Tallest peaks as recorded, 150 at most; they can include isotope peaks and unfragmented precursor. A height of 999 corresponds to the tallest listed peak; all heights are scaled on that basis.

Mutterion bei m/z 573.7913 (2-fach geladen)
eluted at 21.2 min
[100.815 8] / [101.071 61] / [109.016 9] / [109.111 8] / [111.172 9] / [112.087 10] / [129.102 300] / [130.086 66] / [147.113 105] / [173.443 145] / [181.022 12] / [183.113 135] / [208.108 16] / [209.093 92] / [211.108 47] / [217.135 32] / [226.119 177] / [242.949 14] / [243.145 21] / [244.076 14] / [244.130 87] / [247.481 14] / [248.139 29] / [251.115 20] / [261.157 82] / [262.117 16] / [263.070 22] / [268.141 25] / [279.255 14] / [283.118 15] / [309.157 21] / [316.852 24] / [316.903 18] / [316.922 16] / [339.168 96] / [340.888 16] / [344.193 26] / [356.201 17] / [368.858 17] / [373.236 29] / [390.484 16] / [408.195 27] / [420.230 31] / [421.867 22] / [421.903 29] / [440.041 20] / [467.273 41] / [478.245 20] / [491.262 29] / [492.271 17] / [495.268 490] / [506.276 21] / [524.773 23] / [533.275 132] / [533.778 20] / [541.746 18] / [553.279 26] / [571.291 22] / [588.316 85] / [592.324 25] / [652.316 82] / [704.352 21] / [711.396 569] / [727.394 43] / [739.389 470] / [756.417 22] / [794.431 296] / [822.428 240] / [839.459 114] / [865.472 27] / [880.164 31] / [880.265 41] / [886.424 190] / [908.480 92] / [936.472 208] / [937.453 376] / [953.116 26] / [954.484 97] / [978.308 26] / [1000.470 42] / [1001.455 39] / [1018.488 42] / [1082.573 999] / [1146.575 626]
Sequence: FIM(ox)FPFCLI [0.55]
Observed mass: 1145.568 Da
Peaks accounted for: 495.268 = y4, 592.324 = y5, 739.389 = y6, 886.424 = y7, 261.157 = b2, 408.195 = b3, 652.316 = b5, 822.428 = y7-CH4SO, 243.145 = b2-H2O, 1146.575 = p

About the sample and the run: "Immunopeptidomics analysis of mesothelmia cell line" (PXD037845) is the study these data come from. Sample from Homo sapiens. Proteolytic digestion was not part of the sample preparation. The experiment used Orbitrap Fusion as its mass spectrometer.